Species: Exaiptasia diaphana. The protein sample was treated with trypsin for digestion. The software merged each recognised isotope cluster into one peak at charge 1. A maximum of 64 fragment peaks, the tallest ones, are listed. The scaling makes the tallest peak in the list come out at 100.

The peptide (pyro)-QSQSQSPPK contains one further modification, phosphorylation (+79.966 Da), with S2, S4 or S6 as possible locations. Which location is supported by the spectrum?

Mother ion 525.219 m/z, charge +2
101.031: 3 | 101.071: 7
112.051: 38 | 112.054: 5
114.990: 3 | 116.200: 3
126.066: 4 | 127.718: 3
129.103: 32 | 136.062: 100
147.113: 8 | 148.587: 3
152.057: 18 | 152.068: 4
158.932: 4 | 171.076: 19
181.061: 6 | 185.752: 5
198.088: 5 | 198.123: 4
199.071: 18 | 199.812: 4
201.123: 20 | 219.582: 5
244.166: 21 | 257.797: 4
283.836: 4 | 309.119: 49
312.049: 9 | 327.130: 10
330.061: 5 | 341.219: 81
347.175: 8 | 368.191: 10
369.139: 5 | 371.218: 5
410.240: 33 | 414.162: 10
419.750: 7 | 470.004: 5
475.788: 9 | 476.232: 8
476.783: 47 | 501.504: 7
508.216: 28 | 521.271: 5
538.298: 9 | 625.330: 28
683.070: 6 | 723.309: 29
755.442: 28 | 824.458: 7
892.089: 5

(pyro)-QSQSQS(ph)PPK, modified at S6. Ion evidence (b4 at 414.162 and y4 at 508.216) fits S6, not S4. b2 at 199.071, y4 at 508.216 and y6 at 723.309 can be matched with the modification on S6, but not with it on S2.

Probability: 0.99
What each peak is:
mz,ion
147.11,y1
244.17,y2
341.22,y3
508.22,y4
723.31,y6
199.07,b2
327.13,b3
414.16,b4
129.10,y1-H2O
410.24,y4-H3PO4
538.30,y5-H3PO4
625.33,y6-H3PO4
181.06,b2-H2O
309.12,b3-H2O
171.08,a2
476.23,parent-H3PO4^2
101.07,immonium Q